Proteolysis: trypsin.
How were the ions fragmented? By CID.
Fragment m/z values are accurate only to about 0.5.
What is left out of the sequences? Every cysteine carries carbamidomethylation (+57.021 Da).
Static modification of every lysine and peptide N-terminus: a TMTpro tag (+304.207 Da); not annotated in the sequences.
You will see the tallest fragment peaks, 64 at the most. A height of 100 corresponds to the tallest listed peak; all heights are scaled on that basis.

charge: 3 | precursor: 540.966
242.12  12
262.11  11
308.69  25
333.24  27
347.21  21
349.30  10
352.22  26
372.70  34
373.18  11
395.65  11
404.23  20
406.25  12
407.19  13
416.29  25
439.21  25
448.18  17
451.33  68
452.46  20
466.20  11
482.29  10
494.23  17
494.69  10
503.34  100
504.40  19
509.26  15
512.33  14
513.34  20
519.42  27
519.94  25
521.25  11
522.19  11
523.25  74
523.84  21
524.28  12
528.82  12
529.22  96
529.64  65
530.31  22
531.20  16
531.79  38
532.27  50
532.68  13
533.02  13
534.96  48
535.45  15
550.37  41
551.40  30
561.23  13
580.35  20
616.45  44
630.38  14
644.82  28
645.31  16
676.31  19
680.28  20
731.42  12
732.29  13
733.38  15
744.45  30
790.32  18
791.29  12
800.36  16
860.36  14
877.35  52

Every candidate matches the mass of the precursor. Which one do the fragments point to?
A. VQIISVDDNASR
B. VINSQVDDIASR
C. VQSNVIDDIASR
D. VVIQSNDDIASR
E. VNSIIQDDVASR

It is D, VVIQSNDDIASR. Number of matched b and y ions: 5 for A, 6 for B, 8 for C, 12 for D and 7 for E.

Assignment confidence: confident
Fragment matches: 262.11 -> y_2; 333.24 -> y_3; 395.65 -> y_7^2; 404.23 -> b_1; 439.21 -> y_8^2; 503.34 -> b_2 or y_9^2; 534.96 -> precursor-18^3; 561.23 -> y_5; 616.45 -> b_3; 644.82 -> b_9^2; 676.31 -> y_6; 680.28 -> b_10^2; 744.45 -> b_4; 790.32 -> y_7; 877.35 -> y_8